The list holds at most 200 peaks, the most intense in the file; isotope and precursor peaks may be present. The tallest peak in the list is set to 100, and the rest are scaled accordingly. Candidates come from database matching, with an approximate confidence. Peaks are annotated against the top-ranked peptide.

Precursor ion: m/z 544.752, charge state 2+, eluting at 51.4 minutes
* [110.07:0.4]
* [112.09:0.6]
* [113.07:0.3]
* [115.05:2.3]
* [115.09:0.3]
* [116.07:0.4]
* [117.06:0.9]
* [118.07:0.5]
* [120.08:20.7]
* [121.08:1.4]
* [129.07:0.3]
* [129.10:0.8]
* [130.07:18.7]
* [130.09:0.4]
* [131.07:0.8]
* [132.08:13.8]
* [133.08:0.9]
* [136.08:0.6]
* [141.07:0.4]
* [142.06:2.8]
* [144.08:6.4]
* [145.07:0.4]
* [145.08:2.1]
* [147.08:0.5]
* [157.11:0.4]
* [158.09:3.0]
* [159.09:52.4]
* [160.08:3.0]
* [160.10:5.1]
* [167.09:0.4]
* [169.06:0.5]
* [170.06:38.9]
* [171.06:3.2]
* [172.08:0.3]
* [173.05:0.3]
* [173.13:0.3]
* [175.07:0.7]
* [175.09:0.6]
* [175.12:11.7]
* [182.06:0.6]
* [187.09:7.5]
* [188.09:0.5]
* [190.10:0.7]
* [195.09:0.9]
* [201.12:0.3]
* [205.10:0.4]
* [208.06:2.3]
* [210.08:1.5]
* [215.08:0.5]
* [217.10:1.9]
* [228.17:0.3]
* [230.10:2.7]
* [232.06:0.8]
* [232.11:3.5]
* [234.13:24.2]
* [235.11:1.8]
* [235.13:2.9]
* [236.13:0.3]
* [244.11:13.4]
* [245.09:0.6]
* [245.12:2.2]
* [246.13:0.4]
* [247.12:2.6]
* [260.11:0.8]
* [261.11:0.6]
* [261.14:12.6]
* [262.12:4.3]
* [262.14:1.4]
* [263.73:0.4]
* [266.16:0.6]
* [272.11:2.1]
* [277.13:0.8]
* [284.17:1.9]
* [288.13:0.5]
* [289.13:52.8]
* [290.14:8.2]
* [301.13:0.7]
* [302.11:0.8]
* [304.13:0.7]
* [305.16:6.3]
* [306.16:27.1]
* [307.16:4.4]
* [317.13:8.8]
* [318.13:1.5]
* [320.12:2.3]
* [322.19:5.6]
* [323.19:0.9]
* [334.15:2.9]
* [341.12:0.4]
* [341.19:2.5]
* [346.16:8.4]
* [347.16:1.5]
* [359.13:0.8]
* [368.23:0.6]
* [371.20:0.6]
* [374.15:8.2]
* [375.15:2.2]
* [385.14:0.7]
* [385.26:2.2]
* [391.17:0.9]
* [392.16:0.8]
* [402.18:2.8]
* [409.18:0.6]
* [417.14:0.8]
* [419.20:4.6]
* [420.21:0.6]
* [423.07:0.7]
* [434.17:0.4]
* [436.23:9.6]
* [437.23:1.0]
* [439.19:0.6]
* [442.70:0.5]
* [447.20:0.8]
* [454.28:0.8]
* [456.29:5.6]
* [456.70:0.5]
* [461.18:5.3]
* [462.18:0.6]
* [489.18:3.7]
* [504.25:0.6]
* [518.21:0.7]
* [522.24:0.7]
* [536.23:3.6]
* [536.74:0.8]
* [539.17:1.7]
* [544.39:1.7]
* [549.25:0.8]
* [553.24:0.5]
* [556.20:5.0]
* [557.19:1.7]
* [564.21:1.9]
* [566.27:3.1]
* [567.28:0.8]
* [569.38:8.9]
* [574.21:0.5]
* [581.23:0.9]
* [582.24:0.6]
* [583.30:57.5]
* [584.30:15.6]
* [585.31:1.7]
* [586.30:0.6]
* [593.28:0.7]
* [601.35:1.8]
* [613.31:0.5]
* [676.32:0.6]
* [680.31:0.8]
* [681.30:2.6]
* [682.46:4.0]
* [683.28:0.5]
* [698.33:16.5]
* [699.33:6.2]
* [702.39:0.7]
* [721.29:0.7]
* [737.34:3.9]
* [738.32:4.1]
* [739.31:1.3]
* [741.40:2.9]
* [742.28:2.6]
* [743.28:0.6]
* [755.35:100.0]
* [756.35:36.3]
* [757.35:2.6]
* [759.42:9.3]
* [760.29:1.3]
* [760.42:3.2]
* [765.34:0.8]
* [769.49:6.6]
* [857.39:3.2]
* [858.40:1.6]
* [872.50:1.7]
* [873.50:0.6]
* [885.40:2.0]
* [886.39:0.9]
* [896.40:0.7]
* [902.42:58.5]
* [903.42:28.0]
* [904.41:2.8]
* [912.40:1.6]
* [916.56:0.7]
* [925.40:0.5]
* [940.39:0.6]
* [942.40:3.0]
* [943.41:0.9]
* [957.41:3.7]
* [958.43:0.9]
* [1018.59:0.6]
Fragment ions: immonium R-NH3 = 112.09; immonium F = 120.08; immonium F isotope = 121.08; y_1-H2O = 157.11; y_1-NH3 = 158.09; immonium W = 159.09; immonium W isotope = 160.10; internal-GD = 173.05; y_1 = 175.12; internal-FG = 205.10; internal-FN = 262.12; y_2-NH3 = 305.16; a_2 = 306.16; a_2 isotope = 307.16; internal-FGD = 320.12; y_2 = 322.19; y_2 isotope = 323.19; b_2 = 334.15; y_3-NH3 = 419.20; y_3-NH3 isotope = 420.21; internal-GDFN = 434.17; y_3 = 436.23; y_3 isotope = 437.23; y_7-H2O²⁺ = 442.70; y_4-NH3 = 566.27; y_4-NH3 isotope = 567.28; y_4 = 583.30; y_4 isotope = 584.30; y_4 2nd isotope = 585.31; y_5-H2O = 680.31; y_5-NH3 = 681.30; y_5 = 698.33; y_5 isotope = 699.33; y_6-H2O = 737.34; y_6-NH3 = 738.32; y_6 = 755.35; y_6 isotope = 756.35; y_6 2nd isotope = 757.35; y_7-NH3 = 885.40; y_7-NH3 isotope = 886.39; y_7 = 902.42; y_7 isotope = 903.42
Likeliest peptide: WFGDFNFR
Confidence: confident
PTMs: none
Calculated monoisotopic mass: 1087.4876 Da
Bond coverage: 7 of 7
Precursor neutral mass: 1087.489 Da
Order not fixed by the main ion series: none

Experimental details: The sample was sourced from Homo sapiens. Fragmentation type: HCD.